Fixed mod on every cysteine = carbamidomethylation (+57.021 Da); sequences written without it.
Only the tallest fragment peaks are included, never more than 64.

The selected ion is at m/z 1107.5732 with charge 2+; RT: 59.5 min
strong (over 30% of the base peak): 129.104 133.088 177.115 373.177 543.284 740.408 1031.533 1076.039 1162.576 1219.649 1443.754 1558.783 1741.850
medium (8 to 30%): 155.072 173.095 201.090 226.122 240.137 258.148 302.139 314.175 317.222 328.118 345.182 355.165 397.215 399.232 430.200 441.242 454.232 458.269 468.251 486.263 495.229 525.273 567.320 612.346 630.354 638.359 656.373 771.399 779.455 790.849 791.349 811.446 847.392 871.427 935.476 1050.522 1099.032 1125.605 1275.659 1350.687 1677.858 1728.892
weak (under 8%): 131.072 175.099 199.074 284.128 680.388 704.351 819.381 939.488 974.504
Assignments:
1443.75	y13
373.18	b4
740.41	y6
129.10	y1-H2O
1162.58	y10
1558.78	y14
1031.53	y9
543.28	b6
811.45	y7
486.26	b5
226.12	b3-H2O
1728.89	y16
525.27	b6-H2O
201.09	int(AE)
399.23	int(IGID)
458.27	a5
656.37	b7
468.25	b5-H2O
314.18	int(AEI)
638.36	b7-H2O
345.18	a4
771.40	b8
355.17	b4-H2O
173.10	b2
1275.66	y11
302.14	int(TAE)
397.22	int(IDPA)
495.23	int(YAPY)
317.22	y3
974.50	y8
939.49	b10
284.13	int(DPA)
Proposed peptide: ATAEIGIDPAIMGYAPYYAVK, 99%
Mods: none
Molecular formula: C103H156N22O30S
Error: +10.8 ppm
Explained intensity: 57%
Cleavages seen: 13 of 20
Protein match: acetyl-CoA C-acetyltransferase (CKN69_05815, A0A7Z8G5I1)
Residues: 274-294
Organism: Carnobacterium divergens

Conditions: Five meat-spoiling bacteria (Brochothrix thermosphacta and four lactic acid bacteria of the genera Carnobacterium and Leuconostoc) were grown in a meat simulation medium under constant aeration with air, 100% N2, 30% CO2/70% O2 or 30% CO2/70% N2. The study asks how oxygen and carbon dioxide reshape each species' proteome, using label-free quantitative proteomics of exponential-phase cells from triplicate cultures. Sample details: material: bacterial cells; medium: meat simulation medium; time: exponential growth phase. Cleaved with trypsin. Measured on Q Exactive HF-X (HCD).